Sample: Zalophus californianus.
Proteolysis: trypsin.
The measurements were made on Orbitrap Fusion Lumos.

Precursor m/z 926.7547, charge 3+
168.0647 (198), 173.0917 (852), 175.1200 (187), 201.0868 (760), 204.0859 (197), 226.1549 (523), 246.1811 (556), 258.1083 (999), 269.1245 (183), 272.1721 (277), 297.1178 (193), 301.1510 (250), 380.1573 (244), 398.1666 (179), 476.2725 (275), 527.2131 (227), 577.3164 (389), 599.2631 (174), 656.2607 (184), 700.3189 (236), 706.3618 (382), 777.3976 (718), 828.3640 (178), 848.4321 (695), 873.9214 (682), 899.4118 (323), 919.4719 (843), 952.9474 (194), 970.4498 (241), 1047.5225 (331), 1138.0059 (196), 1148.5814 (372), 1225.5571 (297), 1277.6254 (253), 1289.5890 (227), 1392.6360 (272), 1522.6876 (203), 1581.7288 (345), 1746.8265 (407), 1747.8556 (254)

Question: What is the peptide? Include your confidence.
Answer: AEGAGTEEEGTPKEN[Deamidated]ETQAAAETTEVK
Probability: 98%

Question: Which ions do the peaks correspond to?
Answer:
y2: 246.1811
y4: 476.2725
y5: 577.3164
y6: 706.3618
y7: 777.3976
y8: 848.4321
y9: 919.4719
y10: 1047.5225
y11: 1148.5814
y12: 1277.6254
y13: 1392.6360
y16: 1746.8265
y16++: 873.9214
y18++: 952.9474
y23++: 1225.5571
y25++: 1289.5890
b2: 201.0868
b3: 258.1083
y21-NH3++: 1138.0059
a2: 173.0917
int PK: 226.1549
int TQA: 301.1510
int PKEN[Deamidated]E: 599.2631
int PKEN[Deamidated]ET: 700.3189

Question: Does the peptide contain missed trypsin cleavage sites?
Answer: The enzyme failed to cut after K13, giving a count of 1.

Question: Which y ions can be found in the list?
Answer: y2, y4, y5, y6, y7, y8, y9, y10, y11, y12, y13, y16, y18, y23 and y25.

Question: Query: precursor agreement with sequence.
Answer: Error in ppm: +2.2 (calculated m/z 926.7527).